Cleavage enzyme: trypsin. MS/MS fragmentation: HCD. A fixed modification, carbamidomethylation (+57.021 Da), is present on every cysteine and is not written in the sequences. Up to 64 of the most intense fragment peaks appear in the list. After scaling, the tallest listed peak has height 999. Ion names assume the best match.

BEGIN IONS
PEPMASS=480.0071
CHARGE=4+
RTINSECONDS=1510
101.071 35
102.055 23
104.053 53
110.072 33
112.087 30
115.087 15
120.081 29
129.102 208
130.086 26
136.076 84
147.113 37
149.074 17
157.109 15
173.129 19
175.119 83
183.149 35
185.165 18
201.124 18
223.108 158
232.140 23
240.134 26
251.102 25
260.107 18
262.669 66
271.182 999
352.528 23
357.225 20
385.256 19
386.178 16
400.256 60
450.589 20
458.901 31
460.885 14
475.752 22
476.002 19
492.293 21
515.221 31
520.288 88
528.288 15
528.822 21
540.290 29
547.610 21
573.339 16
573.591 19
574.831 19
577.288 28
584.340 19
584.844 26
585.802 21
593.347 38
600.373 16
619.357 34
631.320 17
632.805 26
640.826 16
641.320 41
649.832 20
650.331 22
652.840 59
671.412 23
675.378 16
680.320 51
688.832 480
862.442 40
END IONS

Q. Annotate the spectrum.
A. 101.071 immonium Q, 102.055 immonium E, 112.087 immonium R-17, 136.076 immonium Y, 157.109 y1-18, 173.129 int(IS-28), 175.119 y1, 201.124 int(IS), 223.108 int(SY-28), 251.102 int(SY), 262.669 y4-17^2, 271.182 y4^2, 352.528 y8^3, 357.225 b3, 386.178 int(NRD), 475.752 p-17^4, 476.002 p-17^4 iso1, 492.293 a4, 515.221 int(DENR), 520.288 b4, 528.288 y8^2, 577.288 y9-17^2, 585.802 y9^2, 619.357 b5, 631.320 b10^2, 640.826 y10-18^2, 641.320 y10-17^2, 649.832 y10^2, 650.331 y10^2 iso1, 680.320 b11-17^2, 688.832 b11^2, 862.442 b7

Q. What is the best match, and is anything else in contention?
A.
1. RISYVQDENRDPIRR (0.99)

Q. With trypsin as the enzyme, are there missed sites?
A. Number missed: 3, directly after R1, R10 and R14.

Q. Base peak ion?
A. m/z 271.182: y4^2, the last 4 residues (PIRR), charge 2+.